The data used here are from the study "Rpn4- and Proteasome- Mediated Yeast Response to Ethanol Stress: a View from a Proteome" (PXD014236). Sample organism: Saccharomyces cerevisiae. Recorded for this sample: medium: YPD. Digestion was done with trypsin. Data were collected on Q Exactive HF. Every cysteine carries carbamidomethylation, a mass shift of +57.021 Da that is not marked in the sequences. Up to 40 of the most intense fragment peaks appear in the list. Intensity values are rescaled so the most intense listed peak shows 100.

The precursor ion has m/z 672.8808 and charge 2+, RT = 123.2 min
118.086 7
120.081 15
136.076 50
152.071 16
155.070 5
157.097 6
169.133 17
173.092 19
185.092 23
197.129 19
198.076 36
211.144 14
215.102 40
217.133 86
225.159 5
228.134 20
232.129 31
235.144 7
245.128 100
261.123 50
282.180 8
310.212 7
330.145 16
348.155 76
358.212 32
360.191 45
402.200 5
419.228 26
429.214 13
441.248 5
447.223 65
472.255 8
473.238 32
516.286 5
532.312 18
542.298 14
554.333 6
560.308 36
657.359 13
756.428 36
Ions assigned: {"y2-17": 245.13, "b3": 348.16, "b4": 447.22, "b7": 756.43, "b5": 560.31, "a4": 419.23, "a5": 532.31, "b3-18": 330.15, "imm(F)": 120.08, "b5-18": 542.30, "b4-18": 429.21, "internal IVP": 310.21}
Proposed peptide: EFAVIVPLDVSR (confidence 0.80); or none of these (confidence 0.20)
Measured neutral mass: 1343.747 Da